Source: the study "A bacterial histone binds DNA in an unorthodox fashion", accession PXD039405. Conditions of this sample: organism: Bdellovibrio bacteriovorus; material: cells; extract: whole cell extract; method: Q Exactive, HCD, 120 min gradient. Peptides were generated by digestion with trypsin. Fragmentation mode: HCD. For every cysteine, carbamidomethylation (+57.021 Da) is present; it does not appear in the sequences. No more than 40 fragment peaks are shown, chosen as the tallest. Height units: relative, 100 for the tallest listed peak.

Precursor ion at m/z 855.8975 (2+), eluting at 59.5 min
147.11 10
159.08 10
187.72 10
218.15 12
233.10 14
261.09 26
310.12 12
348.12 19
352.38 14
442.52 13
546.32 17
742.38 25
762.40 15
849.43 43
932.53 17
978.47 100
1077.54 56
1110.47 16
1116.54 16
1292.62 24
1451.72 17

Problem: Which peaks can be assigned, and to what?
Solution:
- 147.11: y1
- 218.15: y2
- 546.32: y6
- 762.40: y8
- 849.43: y9
- 978.47: y10
- 1077.54: y11
- 1292.62: y13
- 261.09: b2
- 348.12: b3
- 233.10: a2
- 159.08: int. SA

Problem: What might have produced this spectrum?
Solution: MESASQVESSEGTAVAK - very high

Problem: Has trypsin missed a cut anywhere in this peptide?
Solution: There are none.

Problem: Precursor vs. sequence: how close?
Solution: Theory gives m/z 855.8962; the error is then +1.5 ppm.

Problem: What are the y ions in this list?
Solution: y1, y2, y6, y8, y9, y10, y11 and y13.

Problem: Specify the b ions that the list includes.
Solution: b2 and b3.